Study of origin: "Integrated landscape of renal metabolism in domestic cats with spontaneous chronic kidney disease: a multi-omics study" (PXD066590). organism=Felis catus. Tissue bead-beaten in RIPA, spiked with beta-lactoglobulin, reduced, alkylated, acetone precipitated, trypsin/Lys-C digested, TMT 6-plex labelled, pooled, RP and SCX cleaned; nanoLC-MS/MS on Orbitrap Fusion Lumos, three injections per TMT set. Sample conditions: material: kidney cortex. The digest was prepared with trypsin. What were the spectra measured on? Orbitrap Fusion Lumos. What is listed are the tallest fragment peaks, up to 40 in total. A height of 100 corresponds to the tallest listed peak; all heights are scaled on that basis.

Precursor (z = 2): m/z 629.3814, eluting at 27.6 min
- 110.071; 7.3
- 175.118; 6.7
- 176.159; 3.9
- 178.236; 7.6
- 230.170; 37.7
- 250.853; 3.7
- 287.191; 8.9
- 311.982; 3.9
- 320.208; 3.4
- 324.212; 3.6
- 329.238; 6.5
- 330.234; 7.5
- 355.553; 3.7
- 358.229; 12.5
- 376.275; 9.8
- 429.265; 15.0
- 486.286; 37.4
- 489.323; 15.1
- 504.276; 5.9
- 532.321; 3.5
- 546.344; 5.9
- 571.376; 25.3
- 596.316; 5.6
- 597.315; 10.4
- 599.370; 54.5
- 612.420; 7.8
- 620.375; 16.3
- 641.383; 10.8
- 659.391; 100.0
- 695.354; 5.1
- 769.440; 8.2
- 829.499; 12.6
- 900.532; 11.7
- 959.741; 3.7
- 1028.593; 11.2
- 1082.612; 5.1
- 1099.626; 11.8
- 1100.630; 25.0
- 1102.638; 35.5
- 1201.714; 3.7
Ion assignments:
y1 376.275
y4 659.391
y6 829.499
y7 900.532
b1 358.229
b2 429.265
b3 486.286
b4 599.370
y4-H2O 641.383
a1 330.234
a4 571.376
parent-H2O++ 620.375
intact tag 230.170
Peptide: (+229.16)-QAGIPEGK(+229.16) [95%]
Mods: a TMT 6/10/11-plex tag on the N-terminus and a TMT 6/10/11-plex tag on K8
Formula: C50[13C]8H98N12[15N]2O16
Share of listed intensity explained: 61%
Backbone bonds with an ion: 5 of 7
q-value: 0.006
From protein: Major facilitator superfamily (MFS) profile domain-containing protein (SLC2A11, A0ABI8A7Y6)
Position in protein: 300-307
Stretches of unproven order: P5-G7